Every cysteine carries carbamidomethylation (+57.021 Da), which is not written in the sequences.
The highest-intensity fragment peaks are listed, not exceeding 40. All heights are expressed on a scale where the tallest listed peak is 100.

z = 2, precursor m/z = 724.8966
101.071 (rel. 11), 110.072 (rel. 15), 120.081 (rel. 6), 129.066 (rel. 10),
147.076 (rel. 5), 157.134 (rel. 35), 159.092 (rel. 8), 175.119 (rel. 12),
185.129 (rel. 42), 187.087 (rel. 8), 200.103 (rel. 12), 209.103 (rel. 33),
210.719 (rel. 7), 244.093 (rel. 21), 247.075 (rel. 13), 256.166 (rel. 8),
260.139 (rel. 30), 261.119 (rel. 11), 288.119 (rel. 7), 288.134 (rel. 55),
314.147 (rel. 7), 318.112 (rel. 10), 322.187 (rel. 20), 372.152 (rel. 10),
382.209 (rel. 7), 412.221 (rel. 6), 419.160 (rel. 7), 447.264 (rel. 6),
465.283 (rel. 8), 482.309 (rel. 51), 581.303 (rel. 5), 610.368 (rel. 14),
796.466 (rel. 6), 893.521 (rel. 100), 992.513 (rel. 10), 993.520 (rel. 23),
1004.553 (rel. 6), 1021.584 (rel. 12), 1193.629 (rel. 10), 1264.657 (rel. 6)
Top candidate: ALAGDQPSVQPPLR
Match confidence: high, 99%
PTMs: none
Molecular formula: C63H105N19O20
Theoretical neutral mass: 1447.7783 Da
Intensity explained: 56%
Bonds covered: 8 of 13
Source protein: Filamin-A (FLNA, P21333)
Organism: Homo sapiens
Termini: one end was not made by the enzyme
Order not shown by the fragments: A1-L2, G4-D5, S8-V9, P11-L13
Ions assigned:
101.071 (rel. 11) immonium Q, 110.072 (rel. 15) ?, 120.081 (rel. 6) ?, 129.066 (rel. 10) AG internal,
147.076 (rel. 5) ?, 157.134 (rel. 35) a2, 159.092 (rel. 8) ?, 175.119 (rel. 12) y1,
185.129 (rel. 42) b2, 187.087 (rel. 8) ?, 200.103 (rel. 12) ?, 209.103 (rel. 33) ?,
210.719 (rel. 7) ?, 244.093 (rel. 21) DQ internal, 247.075 (rel. 13) ?, 256.166 (rel. 8) b3,
260.139 (rel. 30) ?, 261.119 (rel. 11) ?, 288.119 (rel. 7) ?, 288.134 (rel. 55) ?,
314.147 (rel. 7) ?, 318.112 (rel. 10) ?, 322.187 (rel. 20) ?, 372.152 (rel. 10) AGDQ internal,
382.209 (rel. 7) ?, 412.221 (rel. 6) QPSV internal, 419.160 (rel. 7) ?, 447.264 (rel. 6) y8++,
465.283 (rel. 8) y4-NH3, 482.309 (rel. 51) y4, 581.303 (rel. 5) ?, 610.368 (rel. 14) y5,
796.466 (rel. 6) y7, 893.521 (rel. 100) y8, 992.513 (rel. 10) ?, 993.520 (rel. 23) ?,
1004.553 (rel. 6) y9-NH3, 1021.584 (rel. 12) y9, 1193.629 (rel. 10) y11, 1264.657 (rel. 6) y12

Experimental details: The sample was sourced from Homo sapiens. Cleavage enzyme: trypsin. Fragmentation by HCD; spectra measured on Q Exactive HF.